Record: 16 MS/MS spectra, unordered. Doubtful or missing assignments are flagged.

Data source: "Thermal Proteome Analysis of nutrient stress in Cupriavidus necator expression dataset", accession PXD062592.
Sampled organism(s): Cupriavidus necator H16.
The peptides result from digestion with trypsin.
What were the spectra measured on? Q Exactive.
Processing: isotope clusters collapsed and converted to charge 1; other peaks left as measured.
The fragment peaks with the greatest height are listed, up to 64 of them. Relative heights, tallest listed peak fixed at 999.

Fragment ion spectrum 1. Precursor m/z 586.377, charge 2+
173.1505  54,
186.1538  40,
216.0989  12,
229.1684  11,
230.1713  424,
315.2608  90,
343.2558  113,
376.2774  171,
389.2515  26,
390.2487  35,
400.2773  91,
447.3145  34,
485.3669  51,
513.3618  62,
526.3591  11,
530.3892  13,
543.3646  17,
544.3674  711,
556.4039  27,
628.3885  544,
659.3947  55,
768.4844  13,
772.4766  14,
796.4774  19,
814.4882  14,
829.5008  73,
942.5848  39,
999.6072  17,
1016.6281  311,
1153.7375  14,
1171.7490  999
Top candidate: (+229.16)-LGLDPAK(+229.16)
Estimated probability: 99%
Fragment ions: {"cleaved tag": 230.17, "a1": 315.26, "b1": 343.26, "y1": 376.28, "b2": 400.28, "y2": 447.31, "a3": 485.37, "b3": 513.36, "y3-H2O": 526.36, "y3": 544.37, "b4": 628.39, "y4": 659.39, "a6": 768.48, "y5": 772.48, "b6": 796.48, "y6": 829.50, "precursor": 1171.75}

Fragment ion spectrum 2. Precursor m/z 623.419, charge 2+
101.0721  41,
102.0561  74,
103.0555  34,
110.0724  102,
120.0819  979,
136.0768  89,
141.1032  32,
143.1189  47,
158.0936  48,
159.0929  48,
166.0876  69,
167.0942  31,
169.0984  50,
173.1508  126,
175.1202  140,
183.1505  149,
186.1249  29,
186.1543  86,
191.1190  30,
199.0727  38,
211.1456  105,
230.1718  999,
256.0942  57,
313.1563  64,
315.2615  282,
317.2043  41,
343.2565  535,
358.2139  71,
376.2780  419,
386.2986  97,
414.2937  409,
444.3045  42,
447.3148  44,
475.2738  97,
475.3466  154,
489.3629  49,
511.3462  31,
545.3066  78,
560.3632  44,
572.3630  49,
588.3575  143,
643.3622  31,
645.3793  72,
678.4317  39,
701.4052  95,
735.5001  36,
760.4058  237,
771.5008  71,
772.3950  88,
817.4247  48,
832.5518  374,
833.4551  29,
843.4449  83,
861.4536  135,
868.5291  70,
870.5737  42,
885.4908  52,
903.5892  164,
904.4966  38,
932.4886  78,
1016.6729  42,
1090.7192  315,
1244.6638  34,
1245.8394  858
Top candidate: (+229.16)-LAPIFVK(+229.16)
Estimated probability: 95%
Fragment ions: {"immonium F": 120.08, "cleaved tag": 230.17, "a1": 315.26, "b1": 343.26, "internal-PIF": 358.21, "y1": 376.28, "a2": 386.30, "b2": 414.29, "y2": 475.35, "b3": 511.35, "y4": 735.50, "b5": 771.50, "y5": 832.55, "b6": 870.57, "y6": 903.59, "precursor": 1245.84}

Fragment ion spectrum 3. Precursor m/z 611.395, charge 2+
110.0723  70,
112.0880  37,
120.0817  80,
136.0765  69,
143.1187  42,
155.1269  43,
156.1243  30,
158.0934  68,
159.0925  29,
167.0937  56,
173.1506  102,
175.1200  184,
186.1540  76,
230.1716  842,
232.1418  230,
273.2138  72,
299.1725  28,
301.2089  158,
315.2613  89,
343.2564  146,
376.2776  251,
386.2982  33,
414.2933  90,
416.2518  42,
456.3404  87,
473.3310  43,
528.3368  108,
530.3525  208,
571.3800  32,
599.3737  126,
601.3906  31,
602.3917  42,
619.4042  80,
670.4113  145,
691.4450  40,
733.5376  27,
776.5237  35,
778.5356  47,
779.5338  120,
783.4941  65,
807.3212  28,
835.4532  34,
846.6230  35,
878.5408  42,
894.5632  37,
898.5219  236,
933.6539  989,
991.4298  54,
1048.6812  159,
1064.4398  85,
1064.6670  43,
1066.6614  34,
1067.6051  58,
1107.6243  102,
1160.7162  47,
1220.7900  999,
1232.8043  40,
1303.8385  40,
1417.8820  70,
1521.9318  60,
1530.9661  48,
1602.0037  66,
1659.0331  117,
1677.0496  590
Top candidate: (+229.16)-ILYAPGK(+229.16) isolated at M+2
Estimated probability: 70%
Fragment ions: {"immonium Y": 136.08, "cleaved tag": 230.17, "a1": 315.26, "b1": 343.26, "y1": 376.28, "b2": 456.34, "y3": 530.35, "y4": 601.39, "y4 iso1": 602.39, "b3": 619.40}

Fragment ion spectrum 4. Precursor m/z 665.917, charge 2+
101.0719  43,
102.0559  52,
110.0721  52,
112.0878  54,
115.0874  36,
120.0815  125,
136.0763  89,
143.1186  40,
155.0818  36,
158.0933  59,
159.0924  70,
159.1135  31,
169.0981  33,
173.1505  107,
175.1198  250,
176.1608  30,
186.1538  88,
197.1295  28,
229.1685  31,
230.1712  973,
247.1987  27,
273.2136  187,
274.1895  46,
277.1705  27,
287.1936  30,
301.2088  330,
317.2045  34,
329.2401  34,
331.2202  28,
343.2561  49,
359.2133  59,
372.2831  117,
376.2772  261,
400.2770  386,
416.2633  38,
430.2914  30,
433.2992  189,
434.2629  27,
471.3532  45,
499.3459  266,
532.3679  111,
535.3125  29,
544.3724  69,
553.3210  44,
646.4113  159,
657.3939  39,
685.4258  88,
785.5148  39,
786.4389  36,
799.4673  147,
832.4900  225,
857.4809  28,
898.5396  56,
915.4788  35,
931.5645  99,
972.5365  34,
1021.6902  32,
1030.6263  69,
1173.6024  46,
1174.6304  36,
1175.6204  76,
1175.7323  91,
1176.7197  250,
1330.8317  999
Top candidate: (+229.16)-AVVWNVGK(+229.16)
Estimated probability: 99%
Fragment ions: {"immonium W": 159.09, "cleaved tag": 230.17, "a1": 273.21, "b1": 301.21, "a2": 372.28, "y1": 376.28, "b2": 400.28, "y2": 433.30, "a3": 471.35, "b3": 499.35, "y3": 532.37, "y4": 646.41, "b4": 685.43, "b5": 799.47, "y5": 832.49, "b6": 898.54, "y6": 931.56, "y7": 1030.63, "precursor": 1330.83}

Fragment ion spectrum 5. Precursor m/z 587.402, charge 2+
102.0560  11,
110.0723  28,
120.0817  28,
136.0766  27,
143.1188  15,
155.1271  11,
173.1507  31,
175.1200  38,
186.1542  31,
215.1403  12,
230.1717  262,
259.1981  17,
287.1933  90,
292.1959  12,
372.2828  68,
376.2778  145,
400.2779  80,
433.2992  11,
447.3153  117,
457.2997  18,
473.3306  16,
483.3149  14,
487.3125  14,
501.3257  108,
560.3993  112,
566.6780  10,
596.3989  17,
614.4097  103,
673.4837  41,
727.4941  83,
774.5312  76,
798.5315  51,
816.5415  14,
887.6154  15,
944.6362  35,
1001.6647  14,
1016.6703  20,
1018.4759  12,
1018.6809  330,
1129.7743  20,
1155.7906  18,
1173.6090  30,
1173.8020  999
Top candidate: (+229.16)-GITILAK(+229.16)
Estimated probability: 99%
Fragment ions: {"cleaved tag": 230.17, "a1": 259.20, "b1": 287.19, "a2": 372.28, "y1": 376.28, "b2": 400.28, "y2": 447.32, "a3": 473.33, "b3-H2O": 483.31, "b3": 501.33, "y3": 560.40, "b4-H2O": 596.40, "b4": 614.41, "y4": 673.48, "b5": 727.49, "y5": 774.53, "b6": 798.53, "y6": 887.62, "precursor": 1173.80}

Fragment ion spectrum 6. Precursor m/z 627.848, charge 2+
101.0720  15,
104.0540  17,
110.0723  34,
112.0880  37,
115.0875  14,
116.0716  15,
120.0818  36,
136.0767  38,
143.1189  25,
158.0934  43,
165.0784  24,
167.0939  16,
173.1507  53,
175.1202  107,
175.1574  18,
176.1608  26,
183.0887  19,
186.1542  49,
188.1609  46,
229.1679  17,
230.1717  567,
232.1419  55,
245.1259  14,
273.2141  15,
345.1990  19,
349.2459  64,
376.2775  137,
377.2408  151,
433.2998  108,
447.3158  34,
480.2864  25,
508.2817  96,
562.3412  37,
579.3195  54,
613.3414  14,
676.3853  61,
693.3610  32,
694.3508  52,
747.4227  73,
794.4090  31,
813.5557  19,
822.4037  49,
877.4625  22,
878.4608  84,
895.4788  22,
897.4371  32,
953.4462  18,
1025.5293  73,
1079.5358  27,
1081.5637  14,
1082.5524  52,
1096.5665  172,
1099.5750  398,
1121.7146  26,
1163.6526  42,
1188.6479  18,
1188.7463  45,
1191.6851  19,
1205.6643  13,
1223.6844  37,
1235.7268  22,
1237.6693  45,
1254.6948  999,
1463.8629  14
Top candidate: (+229.16)-FMANQ(+0.98)GK(+229.16)
Estimated probability: 99%
Fragment ions: {"immonium M": 104.05, "immonium F": 120.08, "cleaved tag": 230.17, "a1": 349.25, "y1": 376.28, "b1": 377.24, "y2": 433.30, "a2": 480.29, "b2": 508.28, "y3": 562.34, "b3": 579.32, "y4": 676.39, "b4": 693.36, "y5": 747.42, "a5": 794.41, "b5": 822.40, "y6": 878.46, "precursor": 1254.69}

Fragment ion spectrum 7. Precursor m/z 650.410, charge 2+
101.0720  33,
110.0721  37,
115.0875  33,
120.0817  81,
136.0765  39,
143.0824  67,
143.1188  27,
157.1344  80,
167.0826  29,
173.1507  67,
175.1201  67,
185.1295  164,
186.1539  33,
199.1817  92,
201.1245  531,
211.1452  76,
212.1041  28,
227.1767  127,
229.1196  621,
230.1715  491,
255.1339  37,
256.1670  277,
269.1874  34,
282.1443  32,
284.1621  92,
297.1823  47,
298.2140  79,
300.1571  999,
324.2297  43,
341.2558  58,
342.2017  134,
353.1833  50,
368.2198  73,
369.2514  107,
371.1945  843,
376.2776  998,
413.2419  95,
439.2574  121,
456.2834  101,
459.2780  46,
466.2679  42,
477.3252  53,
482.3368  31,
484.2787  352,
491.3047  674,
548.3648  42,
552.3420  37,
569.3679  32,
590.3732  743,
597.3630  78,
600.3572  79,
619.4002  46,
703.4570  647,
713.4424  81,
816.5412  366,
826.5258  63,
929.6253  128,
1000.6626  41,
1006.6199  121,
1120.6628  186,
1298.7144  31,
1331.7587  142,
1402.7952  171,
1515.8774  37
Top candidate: DIAALLLVDK(+229.16)
Estimated probability: 99%
Fragment ions: {"internal-AA-CO": 115.09, "internal-AA": 143.08, "internal-IA-CO": 157.13, "internal-IA": 185.13, "internal-LL-CO": 199.18, "a2": 201.12, "internal-LL": 227.18, "b2": 229.12, "cleaved tag": 230.17, "internal-IAA": 256.17, "b3-H2O": 282.14, "internal-ALL": 298.21, "b3": 300.16, "b4-H2O": 353.18, "internal-IAAL": 369.25, "b4": 371.19, "y1": 376.28, "a5": 456.28, "b5-H2O": 466.27, "b5": 484.28, "y2": 491.30, "a6": 569.37, "y3": 590.37, "b6": 597.36, "y4": 703.46, "y5": 816.54, "y6": 929.63, "y7": 1000.66}

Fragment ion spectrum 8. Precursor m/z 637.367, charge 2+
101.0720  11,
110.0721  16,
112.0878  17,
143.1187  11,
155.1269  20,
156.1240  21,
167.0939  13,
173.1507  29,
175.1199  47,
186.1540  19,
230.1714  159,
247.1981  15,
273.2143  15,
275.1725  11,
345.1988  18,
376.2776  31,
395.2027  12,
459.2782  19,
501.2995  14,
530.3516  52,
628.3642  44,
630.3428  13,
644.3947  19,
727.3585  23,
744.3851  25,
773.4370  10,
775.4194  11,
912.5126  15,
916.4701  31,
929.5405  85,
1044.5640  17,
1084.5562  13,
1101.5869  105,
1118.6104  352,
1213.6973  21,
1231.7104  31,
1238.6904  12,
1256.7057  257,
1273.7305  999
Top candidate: (+229.16)-DRENPGK(+229.16)
Estimated probability: 80%
Fragment ions: {"immonium R-NH3": 112.09, "cleaved tag": 230.17, "b1": 345.20, "y1": 376.28, "b2": 501.30, "y3": 530.35, "precursor-H2O(2+)": 628.36, "b3": 630.34, "y4": 644.39, "b4-NH3": 727.36, "b4": 744.39, "y5": 773.44, "y6-NH3": 912.51, "y6": 929.54, "precursor": 1273.73}

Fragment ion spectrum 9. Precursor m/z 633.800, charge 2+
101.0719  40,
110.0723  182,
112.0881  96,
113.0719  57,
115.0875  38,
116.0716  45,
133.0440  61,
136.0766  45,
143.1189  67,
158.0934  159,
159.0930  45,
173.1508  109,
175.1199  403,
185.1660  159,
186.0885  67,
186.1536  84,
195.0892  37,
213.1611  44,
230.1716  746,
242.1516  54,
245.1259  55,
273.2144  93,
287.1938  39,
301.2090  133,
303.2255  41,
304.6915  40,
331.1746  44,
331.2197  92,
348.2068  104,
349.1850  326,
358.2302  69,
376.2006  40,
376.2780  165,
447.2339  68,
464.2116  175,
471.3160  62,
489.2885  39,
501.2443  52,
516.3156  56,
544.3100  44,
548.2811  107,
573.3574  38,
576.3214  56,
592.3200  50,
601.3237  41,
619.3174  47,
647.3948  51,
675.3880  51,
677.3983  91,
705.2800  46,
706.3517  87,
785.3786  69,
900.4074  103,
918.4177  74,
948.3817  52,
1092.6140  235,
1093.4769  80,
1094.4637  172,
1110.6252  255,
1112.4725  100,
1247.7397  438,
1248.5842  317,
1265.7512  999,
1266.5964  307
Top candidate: unknown

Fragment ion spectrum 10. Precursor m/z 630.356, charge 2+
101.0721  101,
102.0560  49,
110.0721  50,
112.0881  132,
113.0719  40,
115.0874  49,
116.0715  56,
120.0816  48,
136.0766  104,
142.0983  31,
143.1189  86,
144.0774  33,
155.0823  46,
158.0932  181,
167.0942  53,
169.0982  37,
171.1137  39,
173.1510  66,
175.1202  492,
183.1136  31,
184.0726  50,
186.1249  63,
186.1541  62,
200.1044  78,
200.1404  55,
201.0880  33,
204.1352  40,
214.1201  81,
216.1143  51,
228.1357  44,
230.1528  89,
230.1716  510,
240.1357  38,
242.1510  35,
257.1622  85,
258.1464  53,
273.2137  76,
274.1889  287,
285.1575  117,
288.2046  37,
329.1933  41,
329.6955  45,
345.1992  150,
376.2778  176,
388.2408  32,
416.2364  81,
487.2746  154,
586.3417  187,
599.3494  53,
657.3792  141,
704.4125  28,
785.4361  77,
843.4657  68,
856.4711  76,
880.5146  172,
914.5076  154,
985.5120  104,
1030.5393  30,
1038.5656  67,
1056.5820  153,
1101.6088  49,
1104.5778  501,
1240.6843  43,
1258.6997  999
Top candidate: (+229.16)-DAAVAQAEVR isolated at M+1
Estimated probability: 90%
Fragment ions: {"immonium Q": 101.07, "immonium E": 102.06, "immonium R-NH3": 112.09, "y1-NH3": 158.09, "y1": 175.12, "cleaved tag": 230.17, "internal-AAV": 242.15, "y2-NH3": 257.16, "y2": 274.19, "b1": 345.20, "a2": 388.24, "b2": 416.24, "b3": 487.27, "b4": 586.34, "b5": 657.38, "b6": 785.44, "y8": 843.47, "b7": 856.47, "y9": 914.51, "b8": 985.51, "precursor": 1258.70}

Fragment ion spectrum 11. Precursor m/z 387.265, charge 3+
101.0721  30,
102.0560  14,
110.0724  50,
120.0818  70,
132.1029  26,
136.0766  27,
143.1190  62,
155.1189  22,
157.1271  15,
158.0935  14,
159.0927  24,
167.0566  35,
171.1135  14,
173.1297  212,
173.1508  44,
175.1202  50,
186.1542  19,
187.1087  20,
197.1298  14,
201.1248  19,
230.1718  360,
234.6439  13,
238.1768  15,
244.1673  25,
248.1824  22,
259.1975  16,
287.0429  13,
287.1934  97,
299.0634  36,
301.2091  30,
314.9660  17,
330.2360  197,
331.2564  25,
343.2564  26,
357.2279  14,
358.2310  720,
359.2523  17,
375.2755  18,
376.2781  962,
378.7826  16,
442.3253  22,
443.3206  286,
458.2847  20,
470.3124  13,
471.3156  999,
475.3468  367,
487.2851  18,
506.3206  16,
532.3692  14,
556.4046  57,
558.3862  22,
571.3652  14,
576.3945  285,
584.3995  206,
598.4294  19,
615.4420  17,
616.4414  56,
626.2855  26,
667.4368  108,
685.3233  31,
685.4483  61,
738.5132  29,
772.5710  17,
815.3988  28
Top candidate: (+229.16)-GALITVK(+229.16)
Estimated probability: 99%
Fragment ions: {"internal-TV-CO": 173.13, "internal-TV": 201.12, "cleaved tag": 230.17, "y2(2+)": 238.18, "a1": 259.20, "b1": 287.19, "a2": 330.24, "b2": 358.23, "y1-NH3": 359.25, "y1": 376.28, "a3": 443.32, "b3": 471.32, "y2": 475.35, "a4": 556.40, "y3-H2O": 558.39, "y3": 576.39, "b4": 584.40, "b5-H2O": 667.44, "b5": 685.45}

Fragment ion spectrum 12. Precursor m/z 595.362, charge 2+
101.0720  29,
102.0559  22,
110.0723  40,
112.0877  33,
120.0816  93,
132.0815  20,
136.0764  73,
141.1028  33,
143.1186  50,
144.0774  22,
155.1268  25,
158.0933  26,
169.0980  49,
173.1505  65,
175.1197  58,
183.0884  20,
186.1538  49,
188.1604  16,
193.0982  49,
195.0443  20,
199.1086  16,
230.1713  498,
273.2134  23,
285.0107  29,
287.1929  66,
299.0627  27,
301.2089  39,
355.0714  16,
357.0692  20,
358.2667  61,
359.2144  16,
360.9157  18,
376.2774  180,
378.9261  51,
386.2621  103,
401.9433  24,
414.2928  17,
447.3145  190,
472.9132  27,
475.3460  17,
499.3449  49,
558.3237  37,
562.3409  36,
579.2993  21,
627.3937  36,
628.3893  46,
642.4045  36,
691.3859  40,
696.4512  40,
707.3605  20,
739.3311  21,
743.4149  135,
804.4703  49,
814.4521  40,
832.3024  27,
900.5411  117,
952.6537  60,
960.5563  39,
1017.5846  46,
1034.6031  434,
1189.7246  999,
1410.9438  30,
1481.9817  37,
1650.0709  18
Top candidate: (+229.16)-GVIEDAK(+229.16)
Estimated probability: 99%
Fragment ions: {"immonium E": 102.06, "cleaved tag": 230.17, "b1": 287.19, "a2": 358.27, "y1": 376.28, "b2": 386.26, "y2": 447.31, "b3": 499.34, "y3": 562.34, "b4": 628.39, "y4": 691.39, "b5": 743.41, "y5": 804.47, "b6": 814.45, "precursor": 1189.72}

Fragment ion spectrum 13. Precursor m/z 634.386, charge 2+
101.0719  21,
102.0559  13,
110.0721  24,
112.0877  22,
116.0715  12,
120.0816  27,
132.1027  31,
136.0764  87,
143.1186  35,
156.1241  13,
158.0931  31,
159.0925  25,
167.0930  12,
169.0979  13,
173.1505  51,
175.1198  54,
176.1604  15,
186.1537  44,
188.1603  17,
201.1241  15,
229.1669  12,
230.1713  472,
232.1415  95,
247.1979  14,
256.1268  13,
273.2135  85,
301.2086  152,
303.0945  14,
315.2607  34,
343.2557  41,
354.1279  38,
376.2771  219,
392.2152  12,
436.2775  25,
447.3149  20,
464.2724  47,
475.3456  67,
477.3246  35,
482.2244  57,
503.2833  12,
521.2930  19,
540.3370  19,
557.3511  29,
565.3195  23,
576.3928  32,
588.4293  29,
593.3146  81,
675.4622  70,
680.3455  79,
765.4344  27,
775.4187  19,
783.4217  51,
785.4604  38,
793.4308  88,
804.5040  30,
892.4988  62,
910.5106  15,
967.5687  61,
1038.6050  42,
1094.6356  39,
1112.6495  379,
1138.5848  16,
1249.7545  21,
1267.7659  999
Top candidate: (+229.16)-AYESLVK(+229.16)
Estimated probability: 99%
Fragment ions: {"immonium E": 102.06, "immonium Y": 136.08, "cleaved tag": 230.17, "a1": 273.21, "b1": 301.21, "y1": 376.28, "a2": 436.28, "b2": 464.27, "y2": 475.35, "a3": 565.32, "y3": 588.43, "b3": 593.31, "y4": 675.46, "b4": 680.35, "a5": 765.43, "b5-H2O": 775.42, "b5": 793.43, "y5": 804.50, "b6": 892.50, "y6": 967.57, "precursor": 1267.77}

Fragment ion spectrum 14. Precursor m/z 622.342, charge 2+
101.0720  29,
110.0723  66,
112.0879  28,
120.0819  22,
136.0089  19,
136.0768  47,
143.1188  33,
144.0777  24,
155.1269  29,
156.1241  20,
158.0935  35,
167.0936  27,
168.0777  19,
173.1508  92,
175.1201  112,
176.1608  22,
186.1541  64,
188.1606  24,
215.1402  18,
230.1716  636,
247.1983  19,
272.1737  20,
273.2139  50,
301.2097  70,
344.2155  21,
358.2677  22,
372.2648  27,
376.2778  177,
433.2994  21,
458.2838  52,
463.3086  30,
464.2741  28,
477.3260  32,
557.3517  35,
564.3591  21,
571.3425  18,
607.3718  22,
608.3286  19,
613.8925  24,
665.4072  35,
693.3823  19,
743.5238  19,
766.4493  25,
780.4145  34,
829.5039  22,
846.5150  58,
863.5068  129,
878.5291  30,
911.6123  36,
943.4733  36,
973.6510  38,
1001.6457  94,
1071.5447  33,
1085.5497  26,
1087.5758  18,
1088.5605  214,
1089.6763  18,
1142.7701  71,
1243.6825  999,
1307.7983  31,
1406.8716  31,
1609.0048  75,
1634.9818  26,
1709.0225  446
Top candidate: (+229.16)-AYSGMEK(+229.16)
Estimated probability: 75%
Fragment ions: {"immonium Y": 136.08, "cleaved tag": 230.17, "a1": 273.21, "b1": 301.21, "y1-H2O": 358.27, "y1": 376.28, "b2": 464.27, "b4": 608.33, "y4": 693.38, "y5": 780.41, "y6": 943.47, "precursor": 1243.68}

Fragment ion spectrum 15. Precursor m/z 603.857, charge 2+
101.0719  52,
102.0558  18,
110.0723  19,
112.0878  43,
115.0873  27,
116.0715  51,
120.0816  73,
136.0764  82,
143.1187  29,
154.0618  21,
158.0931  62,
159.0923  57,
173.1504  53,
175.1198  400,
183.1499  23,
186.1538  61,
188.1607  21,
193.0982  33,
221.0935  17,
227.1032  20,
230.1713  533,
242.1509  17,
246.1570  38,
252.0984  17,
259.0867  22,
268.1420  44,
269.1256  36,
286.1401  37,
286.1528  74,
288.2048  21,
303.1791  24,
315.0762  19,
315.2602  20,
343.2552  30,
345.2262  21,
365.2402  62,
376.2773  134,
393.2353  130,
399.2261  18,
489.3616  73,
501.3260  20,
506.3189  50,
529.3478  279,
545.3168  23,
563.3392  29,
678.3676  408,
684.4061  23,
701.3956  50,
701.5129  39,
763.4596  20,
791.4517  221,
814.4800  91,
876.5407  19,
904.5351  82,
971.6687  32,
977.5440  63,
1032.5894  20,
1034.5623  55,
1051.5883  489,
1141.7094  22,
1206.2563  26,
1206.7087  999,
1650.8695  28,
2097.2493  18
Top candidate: (+229.16)-YIGDLIQR
Estimated probability: 99%
Fragment ions: {"immonium Q": 101.07, "immonium R-NH3": 112.09, "immonium Y": 136.08, "y1-NH3": 158.09, "y1": 175.12, "cleaved tag": 230.17, "internal-IGD": 286.14, "y2-NH3": 286.15, "y2": 303.18, "a1": 365.24, "b1": 393.24, "y7-NH3(2+)": 399.23, "b2": 506.32, "y4": 529.35, "b3": 563.34, "b4": 678.37, "y6": 701.40, "a5": 763.46, "b5": 791.45, "y7": 814.48, "a6": 876.54, "b6": 904.54, "b7": 1032.59, "precursor": 1206.71}

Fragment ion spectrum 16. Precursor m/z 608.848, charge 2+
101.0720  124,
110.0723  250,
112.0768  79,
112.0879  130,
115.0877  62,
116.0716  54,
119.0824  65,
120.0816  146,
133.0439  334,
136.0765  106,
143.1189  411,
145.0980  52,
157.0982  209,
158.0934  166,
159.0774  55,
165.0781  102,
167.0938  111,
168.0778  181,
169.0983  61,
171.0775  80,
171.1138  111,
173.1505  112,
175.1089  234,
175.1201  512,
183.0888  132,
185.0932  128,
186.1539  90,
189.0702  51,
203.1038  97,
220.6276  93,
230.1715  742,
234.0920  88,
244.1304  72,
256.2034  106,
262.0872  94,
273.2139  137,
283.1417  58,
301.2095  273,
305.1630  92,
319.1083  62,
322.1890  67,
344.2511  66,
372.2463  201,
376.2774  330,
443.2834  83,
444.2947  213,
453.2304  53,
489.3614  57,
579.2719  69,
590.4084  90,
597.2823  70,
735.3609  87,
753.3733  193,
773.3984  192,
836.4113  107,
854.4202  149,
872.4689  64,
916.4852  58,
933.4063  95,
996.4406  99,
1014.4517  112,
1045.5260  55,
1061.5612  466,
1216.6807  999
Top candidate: (+229.16)-AAGGATDVLGR
Estimated probability: 99%
Fragment ions: {"immonium R-NH3": 112.09, "y1-NH3": 158.09, "y1": 175.12, "cleaved tag": 230.17, "a1": 273.21, "b1": 301.21, "a2": 344.25, "b2": 372.25, "y4": 444.29, "b7": 773.40, "b8": 872.47, "y10": 916.49}